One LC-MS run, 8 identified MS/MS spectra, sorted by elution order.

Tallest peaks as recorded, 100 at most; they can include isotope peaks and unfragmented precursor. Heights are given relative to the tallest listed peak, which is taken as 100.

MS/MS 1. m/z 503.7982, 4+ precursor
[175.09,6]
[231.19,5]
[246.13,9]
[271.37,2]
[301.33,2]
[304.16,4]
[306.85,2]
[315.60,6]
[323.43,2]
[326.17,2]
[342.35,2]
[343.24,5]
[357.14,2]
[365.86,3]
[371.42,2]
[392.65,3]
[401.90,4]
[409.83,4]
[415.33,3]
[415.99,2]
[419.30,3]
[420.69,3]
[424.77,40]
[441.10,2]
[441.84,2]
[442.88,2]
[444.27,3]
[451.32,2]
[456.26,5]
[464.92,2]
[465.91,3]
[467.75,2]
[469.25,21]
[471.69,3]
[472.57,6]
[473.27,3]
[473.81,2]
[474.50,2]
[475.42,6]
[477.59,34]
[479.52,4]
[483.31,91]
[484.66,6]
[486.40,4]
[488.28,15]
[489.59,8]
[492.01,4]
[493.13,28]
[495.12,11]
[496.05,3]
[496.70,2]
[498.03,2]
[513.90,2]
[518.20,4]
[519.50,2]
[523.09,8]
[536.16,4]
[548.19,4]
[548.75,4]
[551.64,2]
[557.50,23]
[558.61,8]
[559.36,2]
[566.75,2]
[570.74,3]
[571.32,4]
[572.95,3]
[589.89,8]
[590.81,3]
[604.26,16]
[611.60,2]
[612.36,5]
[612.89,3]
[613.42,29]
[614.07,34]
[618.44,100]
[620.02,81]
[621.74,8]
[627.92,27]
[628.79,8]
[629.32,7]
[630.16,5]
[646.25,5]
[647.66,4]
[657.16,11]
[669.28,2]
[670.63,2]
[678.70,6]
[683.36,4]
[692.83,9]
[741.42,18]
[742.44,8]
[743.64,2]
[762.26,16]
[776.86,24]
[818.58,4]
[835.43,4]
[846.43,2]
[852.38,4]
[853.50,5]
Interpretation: [TMTpro]-RPAAATATARPSTLPAR
Confidence in the match: 99%
Molecular formula: C80[13C]7H151N27[15N]2O25
Calculated monoisotopic mass: 2011.1611 Da
Intensity explained: 18%
Protein: Microtubule-associated protein 4 (Map4, P27546)
Annotated peaks: 175.09 [y1], 246.13 [y2], 343.24 [y3], 424.77 [b10^3+], 523.09 [b8^2+], 557.50 [y5], 589.89 [b15^3+], 657.16 [y13^2+], 692.83 [y14^2+], 741.42 [y7], 742.44 [y7 iso1], 776.86 [y16^2+]

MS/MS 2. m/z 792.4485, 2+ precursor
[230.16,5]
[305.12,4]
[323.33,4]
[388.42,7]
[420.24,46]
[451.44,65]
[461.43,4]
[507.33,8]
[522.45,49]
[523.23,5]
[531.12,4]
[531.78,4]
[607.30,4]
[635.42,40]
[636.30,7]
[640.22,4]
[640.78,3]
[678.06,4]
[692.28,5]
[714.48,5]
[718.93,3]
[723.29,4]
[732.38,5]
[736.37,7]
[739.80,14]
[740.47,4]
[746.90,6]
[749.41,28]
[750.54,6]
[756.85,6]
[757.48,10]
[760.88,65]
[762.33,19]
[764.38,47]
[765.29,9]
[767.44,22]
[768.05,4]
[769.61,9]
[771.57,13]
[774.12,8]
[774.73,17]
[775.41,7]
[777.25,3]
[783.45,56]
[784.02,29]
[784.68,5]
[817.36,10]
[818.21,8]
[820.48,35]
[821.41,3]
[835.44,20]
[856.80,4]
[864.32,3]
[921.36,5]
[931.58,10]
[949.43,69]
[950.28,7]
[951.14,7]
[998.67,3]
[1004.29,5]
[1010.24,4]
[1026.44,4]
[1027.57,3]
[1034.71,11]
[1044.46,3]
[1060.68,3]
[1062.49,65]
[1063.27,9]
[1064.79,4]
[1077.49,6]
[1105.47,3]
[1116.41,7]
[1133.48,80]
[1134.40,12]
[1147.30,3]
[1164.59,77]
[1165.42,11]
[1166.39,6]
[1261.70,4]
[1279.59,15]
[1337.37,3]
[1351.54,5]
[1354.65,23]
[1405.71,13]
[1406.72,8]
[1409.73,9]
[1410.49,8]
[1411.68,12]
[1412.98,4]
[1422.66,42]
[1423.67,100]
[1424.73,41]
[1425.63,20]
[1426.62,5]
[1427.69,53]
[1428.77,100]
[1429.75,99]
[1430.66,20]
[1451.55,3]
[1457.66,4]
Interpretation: [TMTpro]-DSQEANLAK[TMTpro]
Confidence in the match: 99%
Molecular formula: C55[13C]14H116N14[15N]4O23
Calculated monoisotopic mass: 1582.8812 Da
Intensity explained: 43%
Protein: Emopamil-binding protein-like (Ebpl, Q9D0P0)
Annotated peaks: 420.24 [b1], 451.44 [y1], 507.33 [b2], 522.45 [y2], 607.30 [a3], 635.42 [y3], 636.30 [y3 iso1], 732.38 [y4-NH3], 736.37 [a4], 749.41 [y4], 750.54 [y4 iso1], 764.38 [b4], 765.29 [b4 iso1], 783.45 [precursor-H2O^2+], 817.36 [b5-H2O], 820.48 [y5], 821.41 [y5 iso1], 835.44 [b5], 949.43 [b6 or y6], 1044.46 [b7-H2O], 1062.49 [b7], 1133.48 [b8], 1134.40 [b8 iso1], 1164.59 [y8], 1165.42 [y8 iso1]

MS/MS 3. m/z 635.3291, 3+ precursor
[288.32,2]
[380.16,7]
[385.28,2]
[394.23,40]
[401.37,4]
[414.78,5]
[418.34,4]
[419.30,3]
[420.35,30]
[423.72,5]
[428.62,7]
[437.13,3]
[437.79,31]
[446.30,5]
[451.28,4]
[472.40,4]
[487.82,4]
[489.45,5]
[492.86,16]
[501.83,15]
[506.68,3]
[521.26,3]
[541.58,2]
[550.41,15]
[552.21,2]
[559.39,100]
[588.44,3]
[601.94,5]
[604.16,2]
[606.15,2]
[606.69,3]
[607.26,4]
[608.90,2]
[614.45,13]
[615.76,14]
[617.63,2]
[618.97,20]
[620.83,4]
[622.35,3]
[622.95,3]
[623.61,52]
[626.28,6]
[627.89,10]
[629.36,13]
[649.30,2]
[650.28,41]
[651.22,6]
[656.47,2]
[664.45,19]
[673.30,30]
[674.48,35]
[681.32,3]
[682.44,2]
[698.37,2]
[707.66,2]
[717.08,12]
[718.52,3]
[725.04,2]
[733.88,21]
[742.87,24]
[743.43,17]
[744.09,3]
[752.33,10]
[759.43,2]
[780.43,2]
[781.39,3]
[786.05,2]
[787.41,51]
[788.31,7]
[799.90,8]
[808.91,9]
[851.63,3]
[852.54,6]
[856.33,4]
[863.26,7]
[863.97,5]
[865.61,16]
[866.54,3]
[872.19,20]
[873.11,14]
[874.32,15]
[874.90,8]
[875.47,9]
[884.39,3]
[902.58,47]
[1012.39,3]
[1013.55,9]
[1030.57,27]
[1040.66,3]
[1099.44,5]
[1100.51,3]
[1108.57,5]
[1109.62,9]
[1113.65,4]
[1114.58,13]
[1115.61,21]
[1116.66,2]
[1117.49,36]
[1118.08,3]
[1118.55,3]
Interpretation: [TMTpro]-DTEHSQDLDSALLR
Confidence in the match: 99%
Molecular formula: C73[13C]7H131N21[15N]2O30
Calculated monoisotopic mass: 1902.9608 Da
Intensity explained: 64%
Protein: Rootletin (Crocc, Q8CJ40)
Annotated peaks: 288.32 [y2], 394.23 [y7^2+ or b4^2+], 401.37 [y3], 420.35 [b1], 437.79 [b5^2+], 472.40 [y4], 501.83 [b6^2+], 521.26 [b2], 550.41 [b7-H2O^2+ or y10-H2O^2+], 559.39 [y5 or y10^2+], 615.76 [b8^2+], 618.97 [y11-H2O^2+], 622.35 [a3], 627.89 [y11^2+], 629.36 [precursor-H2O^3+], 650.28 [b3], 651.22 [b3 iso1], 664.45 [b9-H2O^2+], 673.30 [b9^2+], 674.48 [y6], 717.08 [b10^2+], 733.88 [y13-H2O^2+], 742.87 [y13^2+], 752.33 [b11^2+], 787.41 [b4 or y7], 808.91 [b12^2+], 865.61 [b13^2+], 874.32 [b5], 902.58 [y8], 1013.55 [y9-NH3], 1030.57 [y9], 1117.49 [b7 or y10]

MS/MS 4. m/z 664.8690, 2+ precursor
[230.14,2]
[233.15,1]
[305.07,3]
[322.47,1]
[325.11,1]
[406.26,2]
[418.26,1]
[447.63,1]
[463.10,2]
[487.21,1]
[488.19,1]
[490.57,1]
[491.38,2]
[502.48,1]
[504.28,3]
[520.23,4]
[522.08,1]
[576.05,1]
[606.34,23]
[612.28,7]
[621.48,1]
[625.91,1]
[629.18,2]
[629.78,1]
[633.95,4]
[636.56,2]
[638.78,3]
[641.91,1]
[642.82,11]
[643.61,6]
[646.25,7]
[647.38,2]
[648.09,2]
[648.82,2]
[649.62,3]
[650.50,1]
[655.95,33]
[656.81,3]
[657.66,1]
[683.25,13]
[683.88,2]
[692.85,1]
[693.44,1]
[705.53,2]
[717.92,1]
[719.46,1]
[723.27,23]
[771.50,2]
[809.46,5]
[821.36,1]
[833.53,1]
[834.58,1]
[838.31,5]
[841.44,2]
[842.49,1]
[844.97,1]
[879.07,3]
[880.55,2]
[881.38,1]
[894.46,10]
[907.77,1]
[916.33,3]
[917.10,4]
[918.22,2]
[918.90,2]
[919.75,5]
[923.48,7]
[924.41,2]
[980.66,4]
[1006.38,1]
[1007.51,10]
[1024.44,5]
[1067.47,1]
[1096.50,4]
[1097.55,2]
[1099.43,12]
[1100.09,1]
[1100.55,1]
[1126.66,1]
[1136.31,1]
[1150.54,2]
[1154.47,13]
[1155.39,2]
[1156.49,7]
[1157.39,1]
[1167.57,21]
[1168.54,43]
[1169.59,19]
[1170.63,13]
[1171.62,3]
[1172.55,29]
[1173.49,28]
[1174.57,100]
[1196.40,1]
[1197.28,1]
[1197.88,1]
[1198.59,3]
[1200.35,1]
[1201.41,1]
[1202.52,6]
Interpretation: [TMTpro]-TNYPNIFR
Confidence in the match: 90%
Molecular formula: C55[13C]7H94N14[15N]2O16
Calculated monoisotopic mass: 1327.7209 Da
Intensity explained: 19%
Protein: Cyclic nucleotide-gated channel alpha-1 (Cnga1, P29974)
Annotated peaks: 305.07 [y2-NH3], 406.26 [b1], 520.23 [b2], 646.25 [y5], 647.38 [y5 iso1], 655.95 [precursor-H2O^2+], 683.25 [b3], 809.46 [y6], 894.46 [b5], 923.48 [y7], 924.41 [y7 iso1], 1007.51 [b6], 1154.47 [b7], 1155.39 [b7 iso1]

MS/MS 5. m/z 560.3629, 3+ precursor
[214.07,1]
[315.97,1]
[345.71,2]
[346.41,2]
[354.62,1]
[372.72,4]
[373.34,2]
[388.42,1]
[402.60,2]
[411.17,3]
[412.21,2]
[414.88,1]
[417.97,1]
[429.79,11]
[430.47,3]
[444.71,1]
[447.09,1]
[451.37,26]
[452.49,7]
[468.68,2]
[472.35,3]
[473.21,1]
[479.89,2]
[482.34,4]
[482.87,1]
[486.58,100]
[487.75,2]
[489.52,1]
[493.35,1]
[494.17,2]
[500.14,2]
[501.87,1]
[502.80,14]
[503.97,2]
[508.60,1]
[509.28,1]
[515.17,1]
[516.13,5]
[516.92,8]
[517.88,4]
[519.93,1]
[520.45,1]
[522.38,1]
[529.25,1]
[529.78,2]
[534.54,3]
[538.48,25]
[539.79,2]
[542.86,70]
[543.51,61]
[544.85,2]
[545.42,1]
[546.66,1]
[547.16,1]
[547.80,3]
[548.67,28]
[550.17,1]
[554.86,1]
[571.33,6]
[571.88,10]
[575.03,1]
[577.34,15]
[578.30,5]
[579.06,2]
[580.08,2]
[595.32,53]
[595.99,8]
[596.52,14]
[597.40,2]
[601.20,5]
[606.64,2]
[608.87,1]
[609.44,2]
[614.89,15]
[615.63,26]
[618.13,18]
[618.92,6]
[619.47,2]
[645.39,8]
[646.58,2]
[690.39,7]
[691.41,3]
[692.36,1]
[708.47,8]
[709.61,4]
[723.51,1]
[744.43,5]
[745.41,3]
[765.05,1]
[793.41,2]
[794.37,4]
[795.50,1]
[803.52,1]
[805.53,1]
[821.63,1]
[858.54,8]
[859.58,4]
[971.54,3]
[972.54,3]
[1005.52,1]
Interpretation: [TMTpro]-QIVVNLLGSK[TMTpro]
Confidence in the match: 99%
Molecular formula: C64[13C]14H137N15[15N]4O20
Calculated monoisotopic mass: 1678.0638 Da
Intensity explained: 53%
Protein: Synaptojanin-1 (Synj1, Q8CHC4)
Annotated peaks: 429.79 [b5^2+], 451.37 [y1], 452.49 [y1 iso1], 486.58 [b6^2+], 538.48 [y2], 542.86 [b7^2+], 571.33 [b8^2+], 577.34 [y3-H2O], 578.30 [y3-H2O iso1], 595.32 [y3], 614.89 [b9^2+ or y9-H2O^2+], 645.39 [b3], 646.58 [b3 iso1], 708.47 [y4], 709.61 [y4 iso1], 744.43 [b4], 745.41 [b4 iso1], 858.54 [b5], 859.58 [b5 iso1], 971.54 [b6]

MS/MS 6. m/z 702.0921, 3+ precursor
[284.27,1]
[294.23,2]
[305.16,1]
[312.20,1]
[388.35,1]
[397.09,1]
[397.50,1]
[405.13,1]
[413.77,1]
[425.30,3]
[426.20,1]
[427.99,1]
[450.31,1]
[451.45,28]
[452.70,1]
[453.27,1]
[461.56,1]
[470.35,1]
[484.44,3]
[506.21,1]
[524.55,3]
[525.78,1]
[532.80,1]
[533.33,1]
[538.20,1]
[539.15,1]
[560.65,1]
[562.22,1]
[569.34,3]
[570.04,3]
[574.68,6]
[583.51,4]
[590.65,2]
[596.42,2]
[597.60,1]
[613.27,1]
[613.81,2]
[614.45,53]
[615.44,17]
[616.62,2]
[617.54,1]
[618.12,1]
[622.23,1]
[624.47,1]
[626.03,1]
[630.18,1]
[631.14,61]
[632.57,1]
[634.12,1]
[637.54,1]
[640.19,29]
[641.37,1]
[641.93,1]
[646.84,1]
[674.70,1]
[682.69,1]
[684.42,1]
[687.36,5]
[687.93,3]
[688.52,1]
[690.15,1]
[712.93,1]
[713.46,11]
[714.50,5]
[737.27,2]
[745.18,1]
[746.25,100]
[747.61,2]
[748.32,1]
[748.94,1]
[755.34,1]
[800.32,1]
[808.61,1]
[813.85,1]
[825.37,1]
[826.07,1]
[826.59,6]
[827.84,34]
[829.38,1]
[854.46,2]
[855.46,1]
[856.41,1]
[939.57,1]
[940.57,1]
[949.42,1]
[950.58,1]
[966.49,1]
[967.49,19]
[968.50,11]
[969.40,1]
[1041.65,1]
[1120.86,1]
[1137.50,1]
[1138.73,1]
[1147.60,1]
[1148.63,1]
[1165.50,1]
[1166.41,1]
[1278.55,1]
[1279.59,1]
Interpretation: [TMTpro]-FSTDVLPTLLVYK[TMTpro]
Confidence in the match: 99%
Molecular formula: C88[13C]14H164N16[15N]4O26
Calculated monoisotopic mass: 2103.2477 Da
Intensity explained: 86%
Protein: Phosducin (Pdc, Q9QW08)
Annotated peaks: 451.45 [y1], 484.44 [b6^2+], 569.34 [y7^2+], 583.51 [b8^2+], 614.45 [y2], 615.44 [y2 iso1], 631.14 [b9-H2O^2+], 640.19 [b9^2+ or b3], 687.36 [b10-H2O^2+], 713.46 [y3], 714.50 [y3 iso1], 746.25 [b11^2+], 826.59 [y4], 827.84 [b12^2+], 854.46 [b5], 855.46 [b5 iso1], 967.49 [b6], 968.50 [b6 iso1]

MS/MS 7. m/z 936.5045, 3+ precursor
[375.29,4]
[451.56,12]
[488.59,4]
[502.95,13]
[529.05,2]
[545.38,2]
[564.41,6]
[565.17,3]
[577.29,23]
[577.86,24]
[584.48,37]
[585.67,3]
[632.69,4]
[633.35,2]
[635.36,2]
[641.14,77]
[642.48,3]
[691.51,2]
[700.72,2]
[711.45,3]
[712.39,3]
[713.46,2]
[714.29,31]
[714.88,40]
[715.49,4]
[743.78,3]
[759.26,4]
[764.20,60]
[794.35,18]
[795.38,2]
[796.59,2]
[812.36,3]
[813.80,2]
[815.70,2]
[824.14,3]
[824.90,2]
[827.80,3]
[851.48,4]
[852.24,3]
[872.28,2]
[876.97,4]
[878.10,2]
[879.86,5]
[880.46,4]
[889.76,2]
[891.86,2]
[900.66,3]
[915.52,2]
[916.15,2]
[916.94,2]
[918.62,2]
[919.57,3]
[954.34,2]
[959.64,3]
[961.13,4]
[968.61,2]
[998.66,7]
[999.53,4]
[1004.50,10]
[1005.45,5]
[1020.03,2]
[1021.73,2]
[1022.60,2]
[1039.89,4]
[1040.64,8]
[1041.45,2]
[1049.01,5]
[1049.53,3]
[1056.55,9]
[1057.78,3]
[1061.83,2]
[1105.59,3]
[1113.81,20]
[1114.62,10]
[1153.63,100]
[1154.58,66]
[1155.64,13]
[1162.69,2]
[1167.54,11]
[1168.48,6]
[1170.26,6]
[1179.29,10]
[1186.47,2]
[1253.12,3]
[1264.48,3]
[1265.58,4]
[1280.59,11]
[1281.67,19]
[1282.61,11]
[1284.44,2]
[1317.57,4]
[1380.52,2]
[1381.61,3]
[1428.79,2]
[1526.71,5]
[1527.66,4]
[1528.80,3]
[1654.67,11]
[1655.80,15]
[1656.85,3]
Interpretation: [TMTpro]-TDLC[Carbamidomethyl]PIYIFVQPPSLDVLEQR
Confidence in the match: 99%
Molecular formula: C122[13C]7H204N28[15N]2O37S
Calculated monoisotopic mass: 2806.4900 Da
Intensity explained: 59%
Protein: Guanylate kinase (Guk1, Q64520)
Annotated peaks: 502.95 [b6^2+], 545.38 [y4], 577.29 [y10^2+], 584.48 [b7^2+], 641.14 [y11^2+], 714.29 [b9^2+], 759.26 [y6], 764.20 [b10^2+ or y13^2+], 794.35 [b4], 795.38 [b4 iso1], 1004.50 [b6], 1005.45 [b6 iso1], 1056.55 [y9], 1153.63 [y10], 1154.58 [y10 iso1], 1167.54 [b7], 1168.48 [b7 iso1], 1253.12 [b19^2+], 1280.59 [b8], 1281.67 [y11], 1282.61 [y11 iso1], 1526.71 [b10]

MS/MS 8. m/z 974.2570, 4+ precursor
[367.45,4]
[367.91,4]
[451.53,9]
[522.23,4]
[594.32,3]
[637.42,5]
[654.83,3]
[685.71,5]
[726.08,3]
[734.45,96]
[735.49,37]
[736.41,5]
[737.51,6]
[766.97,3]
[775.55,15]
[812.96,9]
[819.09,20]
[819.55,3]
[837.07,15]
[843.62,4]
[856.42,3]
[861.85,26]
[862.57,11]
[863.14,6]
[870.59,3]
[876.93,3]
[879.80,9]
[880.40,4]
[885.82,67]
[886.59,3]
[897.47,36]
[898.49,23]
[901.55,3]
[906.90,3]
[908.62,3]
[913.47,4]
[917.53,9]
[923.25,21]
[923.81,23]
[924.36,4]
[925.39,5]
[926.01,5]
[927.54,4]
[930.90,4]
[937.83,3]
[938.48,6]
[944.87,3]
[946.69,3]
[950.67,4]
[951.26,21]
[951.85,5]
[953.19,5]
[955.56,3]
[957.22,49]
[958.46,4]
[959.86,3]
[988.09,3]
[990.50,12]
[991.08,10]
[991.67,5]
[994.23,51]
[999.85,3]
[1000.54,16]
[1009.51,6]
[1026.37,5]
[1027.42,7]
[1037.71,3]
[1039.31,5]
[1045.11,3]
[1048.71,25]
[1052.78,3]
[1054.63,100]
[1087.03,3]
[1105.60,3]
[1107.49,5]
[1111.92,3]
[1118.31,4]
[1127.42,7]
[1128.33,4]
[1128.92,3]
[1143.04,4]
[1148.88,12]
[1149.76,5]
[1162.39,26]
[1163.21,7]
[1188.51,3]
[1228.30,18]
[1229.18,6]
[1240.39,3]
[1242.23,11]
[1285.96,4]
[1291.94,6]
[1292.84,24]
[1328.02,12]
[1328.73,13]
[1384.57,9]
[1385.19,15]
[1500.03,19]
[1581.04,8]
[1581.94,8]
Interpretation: [TMTpro]-SIGYSDLFC[Carbamidomethyl]LSK[TMTpro]DDLMEALTEYPDAK[TMTpro]
Confidence in the match: 99%
Molecular formula: C155[13C]21H276N32[15N]6O55S2
Calculated monoisotopic mass: 3892.9936 Da
Intensity explained: 24%
Annotated peaks: 451.53 [y1], 522.23 [y2], 637.42 [y3], 734.45 [y4], 735.49 [y4 iso1], 897.47 [y5], 898.49 [y5 iso1], 927.54 [b6], 990.50 [b12^2+], 1162.39 [b15^2+], 1328.02 [b18^2+], 1384.57 [b19^2+], 1581.04 [b22^2+]

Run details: The specimen is from Mus musculus. Recorded for this sample: material: retina; mixed conditions: nine mouse strains at 4, 12 and 18 months, both sexes, plus pooled carrier channel. Enzyme used for proteolysis: trypsin. Instrument: Orbitrap Eclipse, CID. Fragment m/z values are accurate only to about 0.5.